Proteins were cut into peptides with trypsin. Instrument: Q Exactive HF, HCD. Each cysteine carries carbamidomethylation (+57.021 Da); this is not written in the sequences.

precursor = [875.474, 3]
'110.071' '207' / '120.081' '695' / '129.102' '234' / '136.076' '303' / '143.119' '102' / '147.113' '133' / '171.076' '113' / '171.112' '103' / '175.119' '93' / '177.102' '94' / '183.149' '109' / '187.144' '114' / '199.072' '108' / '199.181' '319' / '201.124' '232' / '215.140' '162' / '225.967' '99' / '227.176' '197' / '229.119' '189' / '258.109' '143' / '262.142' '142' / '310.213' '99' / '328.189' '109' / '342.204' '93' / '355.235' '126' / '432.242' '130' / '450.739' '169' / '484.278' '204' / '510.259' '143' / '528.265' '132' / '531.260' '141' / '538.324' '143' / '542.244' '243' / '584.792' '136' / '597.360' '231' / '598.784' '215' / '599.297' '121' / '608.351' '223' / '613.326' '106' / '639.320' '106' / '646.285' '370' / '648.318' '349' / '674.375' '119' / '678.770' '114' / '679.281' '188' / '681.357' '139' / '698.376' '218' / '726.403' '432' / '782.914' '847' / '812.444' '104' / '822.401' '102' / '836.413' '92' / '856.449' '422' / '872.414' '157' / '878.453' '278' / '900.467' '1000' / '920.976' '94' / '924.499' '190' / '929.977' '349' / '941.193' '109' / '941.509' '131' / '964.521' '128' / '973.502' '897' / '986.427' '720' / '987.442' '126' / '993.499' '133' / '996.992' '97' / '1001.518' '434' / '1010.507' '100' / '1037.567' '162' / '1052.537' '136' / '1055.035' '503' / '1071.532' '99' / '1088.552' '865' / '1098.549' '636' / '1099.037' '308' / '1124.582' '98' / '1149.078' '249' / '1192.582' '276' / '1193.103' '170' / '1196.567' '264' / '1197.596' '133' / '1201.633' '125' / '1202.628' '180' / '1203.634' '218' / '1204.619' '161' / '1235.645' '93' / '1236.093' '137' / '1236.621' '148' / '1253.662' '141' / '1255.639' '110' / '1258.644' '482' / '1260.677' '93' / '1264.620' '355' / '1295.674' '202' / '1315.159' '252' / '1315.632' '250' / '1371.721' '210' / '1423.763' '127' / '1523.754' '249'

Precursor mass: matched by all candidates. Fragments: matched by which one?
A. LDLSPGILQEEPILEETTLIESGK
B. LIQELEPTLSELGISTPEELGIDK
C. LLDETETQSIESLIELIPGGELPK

Pick B, LIQELEPTLSELGISTPEELGIDK. Tally of matched b and y ions: 3 for A, 20 for B and 3 for C.

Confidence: near certain
Peak annotations:
- 147.113: y1+
- 262.142: y2+
- 432.242: y4+
- 674.375: y6+
- 900.467: y8+
- 450.739: y8++
- 1001.518: y9+
- 1088.552: y10+
- 1201.633: y11+
- 1258.644: y12+
- 1371.721: y13+
- 227.176: b2+
- 355.235: b3+
- 484.278: b4+
- 597.360: b5+
- 726.403: b6+
- 924.499: b8+
- 1037.567: b9+
- 1253.662: b11+
- 1423.763: b13+
- 129.102: y1-H2O+
- 1071.532: y10-NH3+
- 1235.645: b11-H2O+
- 1236.621: b11-NH3+
- 199.181: a2+
- 528.265: PTLSE internal
- 1202.628: y11+ iso1
- 1203.634: y11+ iso2